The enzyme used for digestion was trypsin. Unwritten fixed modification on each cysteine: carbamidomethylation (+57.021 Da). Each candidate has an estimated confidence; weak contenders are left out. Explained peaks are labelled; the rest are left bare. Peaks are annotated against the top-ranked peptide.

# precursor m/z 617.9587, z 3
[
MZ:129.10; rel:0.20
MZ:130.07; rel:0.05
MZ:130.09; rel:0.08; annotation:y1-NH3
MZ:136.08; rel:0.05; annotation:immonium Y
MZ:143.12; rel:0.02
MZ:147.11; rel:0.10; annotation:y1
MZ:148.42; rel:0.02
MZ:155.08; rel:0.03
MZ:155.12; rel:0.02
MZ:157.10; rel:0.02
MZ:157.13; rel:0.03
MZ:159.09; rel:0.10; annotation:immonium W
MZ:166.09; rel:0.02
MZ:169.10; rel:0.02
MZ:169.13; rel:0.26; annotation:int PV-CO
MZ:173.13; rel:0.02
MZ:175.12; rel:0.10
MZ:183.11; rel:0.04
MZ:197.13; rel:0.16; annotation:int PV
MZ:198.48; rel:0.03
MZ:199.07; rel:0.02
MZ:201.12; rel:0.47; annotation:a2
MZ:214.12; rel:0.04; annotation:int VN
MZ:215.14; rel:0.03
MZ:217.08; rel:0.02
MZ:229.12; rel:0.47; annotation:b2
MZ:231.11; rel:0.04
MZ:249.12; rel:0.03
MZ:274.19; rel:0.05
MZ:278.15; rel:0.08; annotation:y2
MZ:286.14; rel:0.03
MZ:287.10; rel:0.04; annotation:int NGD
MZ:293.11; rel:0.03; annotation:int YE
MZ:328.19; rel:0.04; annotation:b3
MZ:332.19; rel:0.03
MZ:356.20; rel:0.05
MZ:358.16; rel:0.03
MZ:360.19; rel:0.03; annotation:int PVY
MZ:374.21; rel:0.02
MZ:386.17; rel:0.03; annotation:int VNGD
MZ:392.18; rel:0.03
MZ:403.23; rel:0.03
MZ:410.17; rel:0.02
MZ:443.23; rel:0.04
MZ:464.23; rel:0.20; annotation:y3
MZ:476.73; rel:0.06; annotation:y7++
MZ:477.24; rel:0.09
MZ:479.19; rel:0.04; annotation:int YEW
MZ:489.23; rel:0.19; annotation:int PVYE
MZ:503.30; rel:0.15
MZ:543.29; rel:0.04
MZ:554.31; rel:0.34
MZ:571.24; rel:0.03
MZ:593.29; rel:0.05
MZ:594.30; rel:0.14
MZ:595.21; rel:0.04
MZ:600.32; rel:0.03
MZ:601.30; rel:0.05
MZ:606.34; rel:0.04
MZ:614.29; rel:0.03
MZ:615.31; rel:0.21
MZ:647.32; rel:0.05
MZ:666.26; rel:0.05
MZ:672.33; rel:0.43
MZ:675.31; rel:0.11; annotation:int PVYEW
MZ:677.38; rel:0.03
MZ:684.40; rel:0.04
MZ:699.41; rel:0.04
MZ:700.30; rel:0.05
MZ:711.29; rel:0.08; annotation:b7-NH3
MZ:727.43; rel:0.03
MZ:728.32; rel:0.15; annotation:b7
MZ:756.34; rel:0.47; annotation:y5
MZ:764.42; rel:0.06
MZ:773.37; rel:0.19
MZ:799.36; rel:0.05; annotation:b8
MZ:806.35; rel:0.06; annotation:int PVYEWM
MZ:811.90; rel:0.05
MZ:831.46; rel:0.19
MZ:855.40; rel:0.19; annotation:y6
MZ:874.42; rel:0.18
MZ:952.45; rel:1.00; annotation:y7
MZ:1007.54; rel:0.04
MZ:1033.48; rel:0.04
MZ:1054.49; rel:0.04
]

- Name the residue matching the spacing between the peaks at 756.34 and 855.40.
  A residue mass of 99.07, that of valine (V), matches the observed gap of 99.06.

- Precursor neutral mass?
  1850.854 Da, where the mass equals 3 times (m/z − 1.00728).

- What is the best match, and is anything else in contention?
  VEVNGDNATPVYEWMK
Conf.: confident, 99%
Probable co-eluting peptide: KALNLGSFFTTGPDEVR (3+), giving 175.12 -> y1, 274.19 -> y2, 403.23 -> y3, 615.31 -> y5, 672.33 -> y6, 773.37 -> y7, 874.42 -> y8